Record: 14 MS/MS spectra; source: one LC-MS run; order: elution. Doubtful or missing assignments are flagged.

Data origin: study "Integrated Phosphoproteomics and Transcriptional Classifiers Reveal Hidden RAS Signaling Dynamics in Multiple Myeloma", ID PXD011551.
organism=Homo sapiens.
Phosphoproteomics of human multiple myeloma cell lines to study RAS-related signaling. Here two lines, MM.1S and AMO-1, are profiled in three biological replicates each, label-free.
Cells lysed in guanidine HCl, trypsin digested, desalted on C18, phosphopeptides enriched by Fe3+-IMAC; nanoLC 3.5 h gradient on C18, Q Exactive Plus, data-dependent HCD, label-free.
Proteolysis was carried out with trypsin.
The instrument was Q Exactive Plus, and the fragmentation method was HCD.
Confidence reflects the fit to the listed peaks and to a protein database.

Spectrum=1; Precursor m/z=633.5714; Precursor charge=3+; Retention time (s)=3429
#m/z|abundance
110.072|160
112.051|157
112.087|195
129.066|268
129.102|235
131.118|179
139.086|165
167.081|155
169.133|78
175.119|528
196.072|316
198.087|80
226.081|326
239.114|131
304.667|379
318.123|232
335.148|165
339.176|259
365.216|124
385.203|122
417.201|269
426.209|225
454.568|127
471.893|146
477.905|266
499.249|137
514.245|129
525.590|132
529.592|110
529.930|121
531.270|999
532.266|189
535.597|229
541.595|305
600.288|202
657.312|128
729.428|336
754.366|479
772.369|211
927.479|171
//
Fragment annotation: 175.119 = y1+; 335.148 = y2+; 531.270 = y4+; 318.123 = y2-NH3+; 514.245 = y4-NH3+; 600.288 = y5-H3PO4+; 657.312 = y6-H3PO4+; 754.366 = y7-H3PO4+; 112.087 = immonium R-NH3
Possible sequences: {"SSS[Phospho]PERRS[Phospho]PGS[Phospho]PVC[Carbamidomethyl]R": "very low", "S[Phospho]SSPERRS[Phospho]PGS[Phospho]PVC[Carbamidomethyl]R": "very low", "S[Phospho]SS[Phospho]PERRSPGS[Phospho]PVC[Carbamidomethyl]R": "very low", "SS[Phospho]SPERRS[Phospho]PGS[Phospho]PVC[Carbamidomethyl]R": "very low"}

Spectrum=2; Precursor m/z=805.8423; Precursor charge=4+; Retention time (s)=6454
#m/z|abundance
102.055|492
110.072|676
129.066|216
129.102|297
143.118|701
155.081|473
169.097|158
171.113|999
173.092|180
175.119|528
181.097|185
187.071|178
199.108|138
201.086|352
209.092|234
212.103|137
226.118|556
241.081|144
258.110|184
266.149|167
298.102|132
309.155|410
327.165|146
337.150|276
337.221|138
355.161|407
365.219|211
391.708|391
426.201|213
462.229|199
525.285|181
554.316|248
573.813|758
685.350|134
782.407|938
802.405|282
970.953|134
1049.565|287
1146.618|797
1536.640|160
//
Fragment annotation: 175.119 = y1+; 554.316 = y4+; 685.350 = y5+; 782.407 = y6+; 391.708 = y6++; 1049.565 = y9+; 525.285 = y9++; 1146.618 = y10+; 573.813 = y10++; 171.113 = b2+; 970.953 = y18-H3PO4++; 143.118 = a2+; 129.066 = internal-GA; 155.081 = internal-PG; 169.097 = internal-PA; 173.092 = internal-AT; 187.071 = internal-GE; 201.086 = internal-AE; 226.118 = internal-PGA; 258.110 = internal-GAE; 266.149 = internal-PPA; 355.161 = internal-AEPG; 365.219 = internal-PPAV; 426.201 = internal-PGAEA; 102.055 = immonium E; 110.072 = immonium H
Possible sequences: {"VAEPGAEATS[Phospho]STGEES[Phospho]GSEHPPAVPMHNKR selected as M+1": "very low", "VAEPGAEATSS[Phospho]TGEES[Phospho]GSEHPPAVPMHNKR selected as M+1": "very low", "VAEPGAEAT[Phospho]SSTGEES[Phospho]GSEHPPAVPMHNKR selected as M+1": "very low", "VAEPGAEATS[Phospho]STGEESGS[Phospho]EHPPAVPMHNKR selected as M+1": "very low"}

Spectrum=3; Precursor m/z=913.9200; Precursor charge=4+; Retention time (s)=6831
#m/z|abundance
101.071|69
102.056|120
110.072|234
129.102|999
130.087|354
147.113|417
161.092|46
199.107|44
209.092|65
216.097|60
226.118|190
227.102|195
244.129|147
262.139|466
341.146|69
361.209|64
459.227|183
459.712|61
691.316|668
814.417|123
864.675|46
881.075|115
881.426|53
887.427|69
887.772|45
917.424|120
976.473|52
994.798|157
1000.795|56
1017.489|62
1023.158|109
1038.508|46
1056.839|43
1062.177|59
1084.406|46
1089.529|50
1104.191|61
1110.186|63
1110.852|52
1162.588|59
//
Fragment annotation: 147.113 = y1+; 262.139 = y2+; 361.209 = y3+; 814.417 = y7+; 881.426 = y15++; 459.227 = b4+; 129.102 = y1-H2O+; 130.087 = y1-NH3+; 244.129 = y2-H2O+; 691.316 = b6-H3PO4+; 917.424 = b8-H3PO4+; 1084.406 = b9-H2O+; 1038.508 = b18-H3PO4++; 161.092 = a2+; 199.107 = internal-PE-CO; 209.092 = internal-PE-H2O; 216.097 = internal-SQ; 227.102 = internal-PE; 341.146 = internal-PEN; 101.071 = immonium Q; 102.056 = immonium E; 110.072 = immonium H
Possible sequences: {"TSNRYS[Phospho]PESQAQSVHHQRPGSRVS[Phospho]PENLVDK selected as M+2": "low", "TSNRYS[Phospho]PES[Phospho]QAQSVHHQRPGSRVSPENLVDK selected as M+2": "very low", "TSNRYS[Phospho]PESQAQSVHHQRPGS[Phospho]RVSPENLVDK selected as M+2": "very low", "TSNRYS[Phospho]PESQAQS[Phospho]VHHQRPGSRVSPENLVDK selected as M+2": "very low"}

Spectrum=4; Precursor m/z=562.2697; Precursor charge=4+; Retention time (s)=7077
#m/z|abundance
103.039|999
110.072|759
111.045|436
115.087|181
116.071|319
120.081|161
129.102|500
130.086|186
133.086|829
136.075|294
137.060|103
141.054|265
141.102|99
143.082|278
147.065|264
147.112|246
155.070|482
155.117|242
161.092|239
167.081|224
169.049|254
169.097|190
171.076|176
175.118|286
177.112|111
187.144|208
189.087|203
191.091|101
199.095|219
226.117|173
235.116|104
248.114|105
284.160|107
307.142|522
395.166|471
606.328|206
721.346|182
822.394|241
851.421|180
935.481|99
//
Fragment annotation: nothing assigned
Possible sequences: unidentified

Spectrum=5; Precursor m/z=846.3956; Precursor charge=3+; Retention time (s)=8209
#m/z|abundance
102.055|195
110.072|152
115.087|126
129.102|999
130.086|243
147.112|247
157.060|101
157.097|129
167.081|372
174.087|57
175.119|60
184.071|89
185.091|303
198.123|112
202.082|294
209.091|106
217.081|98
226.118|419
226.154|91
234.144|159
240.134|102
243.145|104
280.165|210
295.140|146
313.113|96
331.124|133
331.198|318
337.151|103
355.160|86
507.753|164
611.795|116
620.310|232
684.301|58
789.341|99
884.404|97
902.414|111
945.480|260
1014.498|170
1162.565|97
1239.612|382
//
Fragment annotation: 147.112 = y1+; 234.144 = y2+; 331.198 = y3+; 945.480 = y8+; 202.082 = b2+; 331.124 = b3+; 789.341 = b7+; 902.414 = b8+; 129.102 = y1-H2O+; 130.086 = y1-NH3+; 157.097 = y3-H2O++; 1014.498 = y9-H3PO4+; 507.753 = y9-H3PO4++; 1239.612 = y11-H3PO4+; 620.310 = y11-H3PO4++; 184.071 = b2-H2O+; 313.113 = b3-H2O+; 684.301 = b6-H2O+; 884.404 = b8-H2O+; 174.087 = a2+; 167.081 = internal-PS-H2O; 185.091 = internal-PS; 198.123 = internal-PQ-CO; 217.081 = internal-SE; 226.118 = internal-PQ; 243.145 = internal-NK; 102.055 = immonium E
Possible sequences: {"NSENKESIPSLPQS[Phospho]PMRETPSK selected as M+1": "very high"}
Monoisotopic mass: 2535.1676 Da; Explained intensity: 80%; Bonds covered: 8 of 21

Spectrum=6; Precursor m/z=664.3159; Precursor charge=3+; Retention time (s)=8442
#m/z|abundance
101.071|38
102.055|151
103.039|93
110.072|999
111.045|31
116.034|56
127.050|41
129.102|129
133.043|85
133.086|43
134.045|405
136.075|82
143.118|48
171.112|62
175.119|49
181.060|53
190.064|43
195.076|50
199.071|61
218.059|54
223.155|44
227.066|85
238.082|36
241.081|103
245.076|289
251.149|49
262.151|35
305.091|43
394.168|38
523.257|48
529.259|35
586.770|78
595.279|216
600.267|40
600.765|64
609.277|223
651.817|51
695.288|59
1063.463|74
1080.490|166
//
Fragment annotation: 134.045 = y1+; 218.059 = b2+; 305.091 = b3+; 695.288 = b7+; 1080.490 = b11+; 609.277 = b12++; 116.034 = y1-H2O+; 245.076 = y2-H2O+; 1063.463 = b11-NH3+; 600.267 = b12-H2O++; 600.765 = b12-NH3++; 133.043 = a1+; 190.064 = a2+; 143.118 = internal-VA-CO; 171.112 = internal-VA; 223.155 = internal-HI-CO; 251.149 = internal-HI; 101.071 = immonium Q; 102.055 = immonium E; 110.072 = immonium H
Possible sequences: {"C[Carbamidomethyl]GSGPVHISGQHLVAVEED": "moderate"}

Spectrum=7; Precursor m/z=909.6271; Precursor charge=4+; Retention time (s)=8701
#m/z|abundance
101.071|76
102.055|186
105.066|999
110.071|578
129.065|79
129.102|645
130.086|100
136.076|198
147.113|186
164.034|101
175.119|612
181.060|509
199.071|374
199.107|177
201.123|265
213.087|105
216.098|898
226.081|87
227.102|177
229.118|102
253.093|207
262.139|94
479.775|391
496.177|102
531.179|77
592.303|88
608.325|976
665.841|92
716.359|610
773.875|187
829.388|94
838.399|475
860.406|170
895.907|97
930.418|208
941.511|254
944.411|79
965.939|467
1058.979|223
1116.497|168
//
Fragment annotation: 175.119 = y1+; 592.303 = y6+; 479.775 = y9++; 608.325 = y11++; 665.841 = y12++; 716.359 = y13++; 773.875 = y14++; 838.399 = y15++; 895.907 = y16++; 216.098 = b2+; 941.511 = y9-NH3+; 829.388 = y15-H2O++; 930.418 = y17-H3PO4++; 965.939 = y18-H3PO4++; 1058.979 = y20-H3PO4++; 1116.497 = y21-H3PO4++; 199.071 = b2-NH3+; 129.065 = internal-GA; 199.107 = internal-EP-CO; 201.123 = internal-DL-CO; 227.102 = internal-EP; 229.118 = internal-DL; 253.093 = internal-HD; 496.177 = internal-DDQH; 531.179 = internal-HDYD; 101.071 = immonium Q; 102.055 = immonium E; 110.071 = immonium H; 136.076 = immonium Y
Possible sequences: {"SQSDLDDQHDYDSVAS[Phospho]DEDTDQEPLRSTGATR selected as M+2": "high"}
Monoisotopic mass: 3632.4660 Da; Explained intensity: 73%; Bonds covered: 10 of 31

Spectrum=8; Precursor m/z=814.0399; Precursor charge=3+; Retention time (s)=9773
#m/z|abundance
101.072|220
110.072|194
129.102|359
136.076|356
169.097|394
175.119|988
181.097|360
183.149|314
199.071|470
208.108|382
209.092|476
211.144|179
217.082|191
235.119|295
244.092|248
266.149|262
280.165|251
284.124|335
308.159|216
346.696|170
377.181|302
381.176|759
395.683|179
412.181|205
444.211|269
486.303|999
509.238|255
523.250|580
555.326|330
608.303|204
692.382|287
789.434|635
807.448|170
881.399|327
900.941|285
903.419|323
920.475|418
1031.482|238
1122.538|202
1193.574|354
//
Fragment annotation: 175.119 = y1+; 486.303 = y4+; 395.683 = y6++; 444.211 = y7++; 555.326 = y5-H3PO4+; 692.382 = y6-H3PO4+; 346.696 = y6-H3PO4++; 789.434 = y7-H3PO4+; 920.475 = y8-H3PO4+; 1122.538 = y10-H3PO4+; 1193.574 = y11-H3PO4+; 900.941 = y17-H3PO4++; 208.108 = b2-H2O+; 209.092 = b2-NH3+; 308.159 = b3-NH3+; 523.250 = b5-H2O+; 903.419 = b9-H2O+; 1031.482 = b10-H2O+; 101.072 = a1+; 169.097 = internal-PA; 199.071 = internal-SE-H2O; 217.082 = internal-SE; 235.119 = internal-PH; 244.092 = internal-DQ; 266.149 = internal-PPA; 284.124 = internal-PAD; 381.176 = internal-PPAD; 412.181 = internal-PADQ; 509.238 = internal-PPADQ; 608.303 = internal-PPADQV; 110.072 = immonium H
Possible sequences: {"QPVSEPPADQVASDMPHS[Phospho]PTLR selected as M+1": "high"}
Monoisotopic mass: 2438.0937 Da; Explained intensity: 81%; Bonds covered: 4 of 21

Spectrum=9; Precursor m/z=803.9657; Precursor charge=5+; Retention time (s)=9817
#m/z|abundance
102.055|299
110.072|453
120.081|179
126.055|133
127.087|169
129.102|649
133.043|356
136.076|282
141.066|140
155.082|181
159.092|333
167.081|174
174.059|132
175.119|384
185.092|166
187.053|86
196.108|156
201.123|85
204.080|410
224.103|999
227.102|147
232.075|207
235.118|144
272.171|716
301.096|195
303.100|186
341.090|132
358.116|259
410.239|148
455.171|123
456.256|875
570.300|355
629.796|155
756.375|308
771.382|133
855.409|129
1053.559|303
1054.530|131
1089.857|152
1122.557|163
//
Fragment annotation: 175.119 = y1+; 456.256 = y4+; 570.300 = y5+; 756.375 = y6+; 1089.857 = y30+++; 232.075 = b2+; 301.096 = b3-H3PO4+; 358.116 = b4-H3PO4+; 455.171 = b5-H3PO4+; 133.043 = a1+; 204.080 = a2+; 127.087 = internal-GP-CO; 155.082 = internal-GP; 167.081 = internal-SP-H2O; 185.092 = internal-SP; 201.123 = internal-SL; 227.102 = internal-EP; 235.118 = internal-PH; 102.055 = immonium E; 110.072 = immonium H; 159.092 = immonium W
Possible sequences: {"C[Carbamidomethyl]AS[Phospho]GPPPNSPRPGPPPSTSS[Phospho]PHLTAHSEPSLWNPPSR selected as M+2": "very low", "C[Carbamidomethyl]AS[Phospho]GPPPNSPRPGPPPSTSSPHLTAHS[Phospho]EPSLWNPPSR selected as M+2": "very low", "C[Carbamidomethyl]AS[Phospho]GPPPNS[Phospho]PRPGPPPSTSSPHLTAHSEPSLWNPPSR selected as M+2": "very low", "C[Carbamidomethyl]ASGPPPNS[Phospho]PRPGPPPSTSS[Phospho]PHLTAHSEPSLWNPPSR selected as M+2": "very low"}

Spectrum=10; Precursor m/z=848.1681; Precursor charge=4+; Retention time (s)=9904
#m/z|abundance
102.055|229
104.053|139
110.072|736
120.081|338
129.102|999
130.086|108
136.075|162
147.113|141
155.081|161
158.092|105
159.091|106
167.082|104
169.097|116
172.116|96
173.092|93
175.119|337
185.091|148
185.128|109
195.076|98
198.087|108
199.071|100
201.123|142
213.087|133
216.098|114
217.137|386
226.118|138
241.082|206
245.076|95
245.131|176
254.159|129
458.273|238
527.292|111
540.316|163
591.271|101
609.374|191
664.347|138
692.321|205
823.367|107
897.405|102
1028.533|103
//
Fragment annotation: 147.113 = y1+; 254.159 = b2+; 897.405 = b8+; 129.102 = y1-H2O+; 130.086 = y1-NH3+; 609.374 = y6-H3PO4+; 102.055 = immonium E; 110.072 = immonium H
Possible sequences: {"RPTPNDDTLDEGVGLVHSNIATEHIPS[Phospho]PAKK selected as M+1": "low"}

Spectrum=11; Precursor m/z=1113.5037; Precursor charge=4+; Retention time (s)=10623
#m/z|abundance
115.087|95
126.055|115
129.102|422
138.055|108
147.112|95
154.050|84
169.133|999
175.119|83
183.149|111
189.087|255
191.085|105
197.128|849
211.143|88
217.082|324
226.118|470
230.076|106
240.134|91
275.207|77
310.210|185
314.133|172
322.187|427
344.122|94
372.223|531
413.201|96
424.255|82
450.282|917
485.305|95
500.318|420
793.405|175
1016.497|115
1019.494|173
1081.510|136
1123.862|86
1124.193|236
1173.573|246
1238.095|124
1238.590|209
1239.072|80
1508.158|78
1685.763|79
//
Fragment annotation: 147.112 = y1+; 450.282 = y3+; 793.405 = y6+; 1019.494 = y8+; 1016.497 = y17++; 1173.573 = y20++; 1238.095 = y21++; 1685.763 = y28++; 1124.193 = y28+++; 217.082 = b2+; 314.133 = b3+; 413.201 = b4+; 129.102 = y1-H2O+; 189.087 = a2+; 310.210 = internal-PVI; 344.122 = internal-NND; 424.255 = internal-PVIN; 1238.590 = y21++ isotope
Possible sequences: {"SEPVINNDNPLES[Phospho]NDEKEGQEATC[Carbamidomethyl]SRPQIVPEPMDFRK selected as M+1": "low", "SEPVIN[Deamidated]NDNPLES[Phospho]NDEKEGQEATC[Carbamidomethyl]SRPQIVPEPMDFRK": "very low", "SEPVINN[Deamidated]DNPLES[Phospho]NDEKEGQEATC[Carbamidomethyl]SRPQIVPEPMDFRK": "very low", "SEPVINNDN[Deamidated]PLES[Phospho]NDEKEGQEATC[Carbamidomethyl]SRPQIVPEPMDFRK": "very low"}

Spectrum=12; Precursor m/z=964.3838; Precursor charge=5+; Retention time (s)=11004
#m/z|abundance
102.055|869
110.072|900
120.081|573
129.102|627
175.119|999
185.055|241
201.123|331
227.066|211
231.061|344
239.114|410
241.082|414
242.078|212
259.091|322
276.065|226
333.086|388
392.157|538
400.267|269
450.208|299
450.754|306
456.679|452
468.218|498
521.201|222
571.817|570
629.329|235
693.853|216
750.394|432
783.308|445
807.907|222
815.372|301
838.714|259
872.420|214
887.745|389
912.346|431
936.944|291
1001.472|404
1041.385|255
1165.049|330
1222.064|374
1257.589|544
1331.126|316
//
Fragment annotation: 175.119 = y1+; 400.267 = y3+; 450.754 = y7++; 571.817 = y9++; 629.329 = y10++; 693.853 = y11++; 750.394 = y12++; 807.907 = y13++; 936.944 = y15++; 1001.472 = y16++; 239.114 = b2+; 468.218 = b4+; 1222.064 = y20-H3PO4++; 1257.589 = y21-H3PO4++; 1331.126 = y22-H3PO4++; 450.208 = b4-H2O+; 783.308 = b7-H3PO4+; 392.157 = b7-H3PO4++; 912.346 = b8-H3PO4+; 456.679 = b8-H3PO4++; 1041.385 = b9-H3PO4+; 521.201 = b9-H3PO4++; 231.061 = internal-DD; 241.082 = internal-EE-H2O; 259.091 = internal-EE; 276.065 = internal-C[Carbamidomethyl]D; 333.086 = internal-DGC[Carbamidomethyl]; 102.055 = immonium E; 110.072 = immonium H; 120.081 = immonium F
Possible sequences: {"HTTQMS[Phospho]DEEEDDDGC[Carbamidomethyl]DLFADS[Phospho]EKEEEDIEDIEENTRPKR selected as M+1": "high"}
Monoisotopic mass: 4815.8474 Da; Explained intensity: 80%; Bonds covered: 12 of 38

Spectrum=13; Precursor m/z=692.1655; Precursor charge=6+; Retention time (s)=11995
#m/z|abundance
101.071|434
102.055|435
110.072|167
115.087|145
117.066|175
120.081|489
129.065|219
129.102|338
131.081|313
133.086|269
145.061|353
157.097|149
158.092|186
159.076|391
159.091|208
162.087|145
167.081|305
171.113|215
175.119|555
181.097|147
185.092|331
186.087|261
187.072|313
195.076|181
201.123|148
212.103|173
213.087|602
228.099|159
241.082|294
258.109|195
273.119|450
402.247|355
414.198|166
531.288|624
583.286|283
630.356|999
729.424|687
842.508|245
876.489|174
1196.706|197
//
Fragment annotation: 175.119 = y1+; 402.247 = y3+; 531.288 = y4+; 630.356 = y5+; 729.424 = y6+; 842.508 = y7+; 1196.706 = y11+; 876.489 = y17++; 158.092 = y1-NH3+; 241.082 = b2-H2O+; 102.055 = a1+; 258.109 = internal-ADA; 273.119 = internal-SGQ; 414.198 = internal-PTTN; 101.071 = immonium Q
Possible sequences: {"EEGSLS[Phospho]DTEADAVSGQLPDPTTNPSAGKDGPSLLVVEQVR selected as M+2": "very low", "EEGS[Phospho]LSDTEADAVSGQLPDPTTNPSAGKDGPSLLVVEQVR selected as M+2": "very low", "EEGSLSDTEADAVS[Phospho]GQLPDPTTNPSAGKDGPSLLVVEQVR selected as M+2": "very low", "EEGSLSDT[Phospho]EADAVSGQLPDPTTNPSAGKDGPSLLVVEQVR selected as M+2": "very low"}

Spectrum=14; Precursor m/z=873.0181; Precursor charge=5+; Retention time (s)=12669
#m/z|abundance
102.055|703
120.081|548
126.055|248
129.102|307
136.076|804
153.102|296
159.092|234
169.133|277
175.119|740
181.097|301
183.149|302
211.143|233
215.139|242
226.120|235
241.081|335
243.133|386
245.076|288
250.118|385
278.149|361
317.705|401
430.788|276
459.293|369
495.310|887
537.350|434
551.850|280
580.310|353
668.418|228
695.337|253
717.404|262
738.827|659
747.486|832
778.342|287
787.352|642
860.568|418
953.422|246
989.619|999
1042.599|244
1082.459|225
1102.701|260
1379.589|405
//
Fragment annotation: 175.119 = y1+; 580.310 = y4+; 695.337 = y5+; 953.422 = y7+; 1082.459 = y8+; 1379.589 = y11+; 738.827 = y12++; 787.352 = y13++; 537.350 = b5+; 317.705 = b6++; 747.486 = b7+; 860.568 = b8+; 430.788 = b8++; 989.619 = b9+; 495.310 = b9++; 1102.701 = b10+; 551.850 = b10++; 778.342 = y13-H2O++; 183.149 = internal-LP-CO; 211.143 = internal-LP; 215.139 = internal-LE-CO; 243.133 = internal-LE; 245.076 = internal-ED; 102.055 = immonium E; 136.076 = immonium Y
Possible sequences: {"RPAVLPLLELVGES[Phospho]GNNTSTDGSLPSTPPPAEEEEDELYR selected as M+2": "very low", "RPAVLPLLELVGESGNNTS[Phospho]TDGSLPSTPPPAEEEEDELYR selected as M+2": "very low", "RPAVLPLLELVGESGNNTSTDGS[Phospho]LPSTPPPAEEEEDELYR selected as M+2": "very low", "RPAVLPLLELVGESGNNTSTDGSLPST[Phospho]PPPAEEEEDELYR selected as M+2": "very low"}